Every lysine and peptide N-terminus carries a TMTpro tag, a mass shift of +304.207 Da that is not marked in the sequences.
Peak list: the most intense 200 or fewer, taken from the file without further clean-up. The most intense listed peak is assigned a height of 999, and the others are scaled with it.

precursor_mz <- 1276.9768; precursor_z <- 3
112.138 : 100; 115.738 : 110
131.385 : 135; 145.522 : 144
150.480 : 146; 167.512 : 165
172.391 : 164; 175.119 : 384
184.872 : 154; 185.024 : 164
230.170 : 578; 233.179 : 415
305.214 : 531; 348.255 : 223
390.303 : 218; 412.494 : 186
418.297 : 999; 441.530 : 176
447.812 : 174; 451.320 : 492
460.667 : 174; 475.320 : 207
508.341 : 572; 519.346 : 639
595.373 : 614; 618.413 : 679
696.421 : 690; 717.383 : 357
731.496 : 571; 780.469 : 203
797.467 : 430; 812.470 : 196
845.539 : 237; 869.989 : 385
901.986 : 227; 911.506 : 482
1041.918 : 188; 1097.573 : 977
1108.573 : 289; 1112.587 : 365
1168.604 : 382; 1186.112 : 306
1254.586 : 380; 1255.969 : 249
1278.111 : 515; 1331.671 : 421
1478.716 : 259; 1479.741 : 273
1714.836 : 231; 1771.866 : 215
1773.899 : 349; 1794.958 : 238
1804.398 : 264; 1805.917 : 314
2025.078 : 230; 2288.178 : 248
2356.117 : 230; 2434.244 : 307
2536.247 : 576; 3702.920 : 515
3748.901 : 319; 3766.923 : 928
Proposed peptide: LTVLNM(+15.99)M(+15.99)KDDEGEYAFYAGENTTSGK, 99%
Mods: oxidation on M6 and oxidation on M7
Calculated monoisotopic mass: 3827.9055 Da
Error: +0.8 ppm
Matched intensity: 42%
Bond coverage: 14 of 25
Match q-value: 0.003
Residues the ladder does not order: M6-F16, G19-E20
Peak annotations: y1 at 451.32, y2 at 508.34, y3 at 595.37, y4 at 696.42, y5 at 797.47, y6 at 911.51, y8 at 1097.57, y9 at 1168.60, y10 at 1331.67, b1 at 418.30, b2 at 519.35, b3 at 618.41, b4 at 731.50, b5 at 845.54, b16-CH4SO at 2434.24, a1 at 390.30, cleaved tag at 305.21

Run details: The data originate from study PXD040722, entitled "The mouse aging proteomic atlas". Derived from Mus musculus. Proteolysis: trypsin. Data were collected on Orbitrap Fusion Lumos.